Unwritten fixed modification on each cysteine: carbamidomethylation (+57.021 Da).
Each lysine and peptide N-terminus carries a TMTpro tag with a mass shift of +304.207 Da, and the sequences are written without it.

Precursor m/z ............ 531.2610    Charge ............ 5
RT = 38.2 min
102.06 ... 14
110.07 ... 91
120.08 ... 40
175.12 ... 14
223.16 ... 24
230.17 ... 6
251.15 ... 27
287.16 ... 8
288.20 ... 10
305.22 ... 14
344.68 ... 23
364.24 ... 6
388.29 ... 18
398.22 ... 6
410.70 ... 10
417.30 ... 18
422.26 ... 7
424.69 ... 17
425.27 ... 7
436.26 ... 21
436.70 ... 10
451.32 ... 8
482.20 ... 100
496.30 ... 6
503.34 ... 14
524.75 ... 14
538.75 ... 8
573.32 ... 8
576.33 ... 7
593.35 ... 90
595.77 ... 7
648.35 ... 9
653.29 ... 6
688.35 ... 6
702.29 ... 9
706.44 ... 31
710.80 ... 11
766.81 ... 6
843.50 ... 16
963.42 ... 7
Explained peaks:
y1 +R: 175.12
y2 +L: 288.20
y3 +H: 425.27
y4 +A: 496.30
y5 +P: 593.35
y6 +L: 706.44
y7 +H: 843.50
y7^2+: 422.26
b1 +M: 436.26
b2 +H: 573.32
b2^2+: 287.16
b3 +D: 688.35
b3^2+: 344.68
b4^2+ +C: 424.69
b5 +D: 963.42
b5^2+: 482.20
b6^2+ +I: 538.75
b7^2+ +N: 595.77
b8^2+ +D: 653.29
b9^2+ +D: 710.80
y5-17: 576.33
b9-17^2+: 702.29
b10-17^2+: 766.81
int(LH-28): 223.16
int(LH): 251.15
int(LHL): 364.24
Imm-E: 102.06
Imm-H: 110.07
Imm-F: 120.08
cleaved tag: 305.22
Shortlist: {"MHDCDINDDEFLHLPAHLR": "99%"}
Calculated mass: 2651.2545 Da; Intensity explained: 85%; Bonds covered: 16 of 18; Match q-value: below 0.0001; Taxon: Mus musculus; Stretches of unproven order: E10-L12

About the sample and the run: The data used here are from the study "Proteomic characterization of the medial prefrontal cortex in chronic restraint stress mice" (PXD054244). The sample was obtained from Mus musculus. Experimental condition: material: medial prefrontal cortex. The proteins underwent trypsin digestion. The instrument used was Orbitrap Fusion Lumos.